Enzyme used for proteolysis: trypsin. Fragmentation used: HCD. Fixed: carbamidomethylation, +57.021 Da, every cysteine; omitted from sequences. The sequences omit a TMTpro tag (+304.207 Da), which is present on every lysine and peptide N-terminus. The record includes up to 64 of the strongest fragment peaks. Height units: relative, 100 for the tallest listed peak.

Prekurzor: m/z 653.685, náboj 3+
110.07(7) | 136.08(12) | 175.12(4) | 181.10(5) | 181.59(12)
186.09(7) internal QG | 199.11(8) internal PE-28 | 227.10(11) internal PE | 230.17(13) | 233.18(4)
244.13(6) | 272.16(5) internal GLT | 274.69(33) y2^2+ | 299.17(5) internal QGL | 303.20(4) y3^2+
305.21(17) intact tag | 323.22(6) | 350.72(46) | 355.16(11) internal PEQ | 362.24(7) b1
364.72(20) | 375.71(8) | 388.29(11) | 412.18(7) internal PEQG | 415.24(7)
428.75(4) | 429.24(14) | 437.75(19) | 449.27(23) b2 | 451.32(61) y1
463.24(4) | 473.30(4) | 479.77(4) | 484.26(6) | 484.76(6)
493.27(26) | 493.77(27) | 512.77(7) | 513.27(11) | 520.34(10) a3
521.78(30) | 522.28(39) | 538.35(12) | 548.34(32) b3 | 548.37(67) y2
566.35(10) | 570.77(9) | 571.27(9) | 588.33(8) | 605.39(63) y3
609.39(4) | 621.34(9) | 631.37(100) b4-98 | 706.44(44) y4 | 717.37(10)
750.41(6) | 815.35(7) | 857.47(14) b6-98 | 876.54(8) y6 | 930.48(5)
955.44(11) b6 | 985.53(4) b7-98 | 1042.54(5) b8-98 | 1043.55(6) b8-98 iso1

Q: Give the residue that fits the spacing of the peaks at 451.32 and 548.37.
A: gap=97.05; residue=proline (P); residue mass=97.05

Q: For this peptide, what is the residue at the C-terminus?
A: Lysine, i.e. K.

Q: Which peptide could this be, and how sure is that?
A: GSVT[+79.9663]PEQGLTGPK
Confidence in the match: 99%

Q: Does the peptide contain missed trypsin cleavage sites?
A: There are none.